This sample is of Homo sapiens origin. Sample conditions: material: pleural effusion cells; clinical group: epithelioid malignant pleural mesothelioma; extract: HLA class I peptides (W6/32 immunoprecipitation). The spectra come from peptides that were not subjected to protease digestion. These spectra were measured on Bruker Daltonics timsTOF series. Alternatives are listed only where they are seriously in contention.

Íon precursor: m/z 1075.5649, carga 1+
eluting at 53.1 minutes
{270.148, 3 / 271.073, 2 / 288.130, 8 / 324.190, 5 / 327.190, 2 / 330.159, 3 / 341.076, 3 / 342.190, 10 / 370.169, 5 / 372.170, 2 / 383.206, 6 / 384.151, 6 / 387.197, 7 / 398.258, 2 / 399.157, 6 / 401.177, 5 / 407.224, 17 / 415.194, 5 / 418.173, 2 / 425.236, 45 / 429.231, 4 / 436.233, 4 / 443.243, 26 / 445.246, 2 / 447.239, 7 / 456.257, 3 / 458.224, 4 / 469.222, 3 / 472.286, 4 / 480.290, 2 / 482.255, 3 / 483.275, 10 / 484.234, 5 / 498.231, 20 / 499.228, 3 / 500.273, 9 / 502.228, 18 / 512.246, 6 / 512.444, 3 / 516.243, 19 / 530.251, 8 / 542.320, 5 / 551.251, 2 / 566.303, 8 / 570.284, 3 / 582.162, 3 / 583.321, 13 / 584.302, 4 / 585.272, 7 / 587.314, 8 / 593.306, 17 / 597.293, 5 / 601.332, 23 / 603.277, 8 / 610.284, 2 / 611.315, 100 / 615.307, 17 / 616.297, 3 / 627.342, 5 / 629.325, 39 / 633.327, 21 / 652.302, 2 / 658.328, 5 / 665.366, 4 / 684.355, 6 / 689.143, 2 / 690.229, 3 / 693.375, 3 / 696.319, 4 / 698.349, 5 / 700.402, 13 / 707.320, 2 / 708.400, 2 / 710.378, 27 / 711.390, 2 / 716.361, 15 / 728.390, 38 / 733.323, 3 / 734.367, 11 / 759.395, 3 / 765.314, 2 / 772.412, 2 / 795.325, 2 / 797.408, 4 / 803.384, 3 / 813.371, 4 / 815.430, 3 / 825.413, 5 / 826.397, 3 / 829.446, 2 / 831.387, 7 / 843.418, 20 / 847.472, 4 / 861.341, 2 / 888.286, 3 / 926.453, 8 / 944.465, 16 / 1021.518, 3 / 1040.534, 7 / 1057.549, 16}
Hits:
1. EVITWVDTI [0.99]
Modified residues: none
Chemical formula: C50H78N10O16
Calculated monoisotopic mass: 1074.5597 Da
Mass error: -2.0 ppm
Explained intensity: 59%
Bonds covered: 6 of 8
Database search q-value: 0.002
From protein: Integrin beta-5 (ITGB5, P18084)
Protein positions: 664-672
Species: Homo sapiens
Precursor neutral mass: 1074.558 Da
Order not shown by the fragments: E1-I3
Ion assignments:
611.315,b5-H2O
425.236,b4-H2O
629.325,b5
728.390,b6
710.378,b6-H2O
443.243,b4
601.332,a5
633.327,y5
843.418,b7
502.228,TWVD internal
615.307,y5-H2O
944.465,b8
1057.549,parent-H2O
716.361,y6-H2O
700.402,a6
734.367,y6
342.190,b3
926.453,b8-H2O
288.130,TW internal
387.197,TWV internal
447.239,y4
825.413,b7-H2O
401.177,WVD internal
429.231,y4-H2O
330.159,y3-H2O
815.430,a7
829.446,y7-H2O
711.390,b6-H2O iso1